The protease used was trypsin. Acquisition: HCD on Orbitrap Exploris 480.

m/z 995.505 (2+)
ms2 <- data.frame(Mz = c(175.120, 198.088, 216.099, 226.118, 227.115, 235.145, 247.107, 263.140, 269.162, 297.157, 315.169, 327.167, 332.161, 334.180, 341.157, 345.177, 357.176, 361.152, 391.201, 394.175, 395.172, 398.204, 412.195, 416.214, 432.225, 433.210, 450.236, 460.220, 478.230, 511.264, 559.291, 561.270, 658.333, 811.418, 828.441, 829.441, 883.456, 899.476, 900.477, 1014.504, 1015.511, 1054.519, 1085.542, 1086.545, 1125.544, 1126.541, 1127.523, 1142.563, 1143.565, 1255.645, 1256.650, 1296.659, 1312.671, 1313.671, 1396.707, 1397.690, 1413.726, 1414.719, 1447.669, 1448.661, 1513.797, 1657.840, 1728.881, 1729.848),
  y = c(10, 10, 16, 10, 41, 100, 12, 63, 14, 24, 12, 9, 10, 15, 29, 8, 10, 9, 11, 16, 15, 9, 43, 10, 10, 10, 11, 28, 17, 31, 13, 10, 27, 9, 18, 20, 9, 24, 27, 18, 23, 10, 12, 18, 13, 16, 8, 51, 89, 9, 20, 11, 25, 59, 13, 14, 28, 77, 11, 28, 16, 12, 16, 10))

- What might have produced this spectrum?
  YVAGSVTGLGADAGLFVANHA (prob. 99%)

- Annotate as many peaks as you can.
  227.115 y2; 341.157 y3; 412.195 y4; 511.264 y5; 658.333 y6; 828.441 y8; 899.476 y9; 1014.504 y10; 1085.542 y11; 1142.563 y12; 1255.645 y13; 1312.671 y14; 1413.726 y15; 263.140 b2; 334.180 b3; 391.201 b4; 478.230 b5; 395.172 y4-NH3; 811.418 y8-NH3; 1125.544 y12-NH3; 460.220 b5-H2O; 559.291 b6-H2O; 235.145 a2; 450.236 a5; 198.088 internal-AGS-H2O; 216.099 internal-AGS; 315.169 internal-VAGS; 345.177 internal-GSVT; 357.176 internal-LGAD; 432.225 internal-FVAN; 900.477 y9 13C; 1015.511 y10 13C; 1126.541 y12-NH3 13C

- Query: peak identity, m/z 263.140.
  m/z 263.140, ion b2, the first 2 residues (YV), charge 1+.

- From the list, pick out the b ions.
  b2, b3, b4 and b5.